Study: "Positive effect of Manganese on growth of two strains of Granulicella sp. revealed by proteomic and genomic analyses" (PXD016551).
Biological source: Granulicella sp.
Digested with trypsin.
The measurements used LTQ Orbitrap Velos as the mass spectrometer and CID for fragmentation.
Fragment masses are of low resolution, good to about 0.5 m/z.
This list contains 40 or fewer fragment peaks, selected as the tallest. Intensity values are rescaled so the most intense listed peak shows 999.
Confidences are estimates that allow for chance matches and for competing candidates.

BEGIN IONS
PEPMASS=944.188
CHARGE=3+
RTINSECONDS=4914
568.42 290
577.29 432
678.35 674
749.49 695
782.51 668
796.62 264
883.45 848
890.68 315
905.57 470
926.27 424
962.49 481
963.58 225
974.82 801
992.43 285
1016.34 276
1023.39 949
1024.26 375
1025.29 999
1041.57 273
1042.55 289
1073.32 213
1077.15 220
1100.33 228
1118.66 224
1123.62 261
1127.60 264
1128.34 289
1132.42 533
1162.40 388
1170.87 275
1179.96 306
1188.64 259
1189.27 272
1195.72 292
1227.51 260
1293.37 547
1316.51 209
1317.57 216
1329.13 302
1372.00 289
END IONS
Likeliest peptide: DLLLLDVTPLTLSIETMGGVATGMITR, fairly confident
Modifications: none; Molecular formula: C124H216N30O40S2; Explained intensity: 58%; Backbone bonds with an ion: 11 of 26; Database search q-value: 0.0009; Source protein: Chaperone protein DnaK (dnaK, A0A4Q0T1G3); Protein positions: 382-408; Order taken from the database: D1-L4, D6-V7, P9-M17, G23-T26
Peak annotations: 568.42 [b5], 577.29 [y5], 678.35 [y6], 749.49 [y7], 782.51 [b7], 883.45 [b8], 905.57 [y9], 926.27 [y18^2 or b17-H2O^2], 962.49 [y10], 974.82 [y19^2], 992.43 [b19^2], 1025.29 [y20^2], 1041.57 [b20^2], 1077.15 [b21^2], 1118.66 [b22-H2O^2], 1127.60 [b22^2], 1132.42 [y22^2], 1188.64 [y23^2], 1329.13 [b26^2]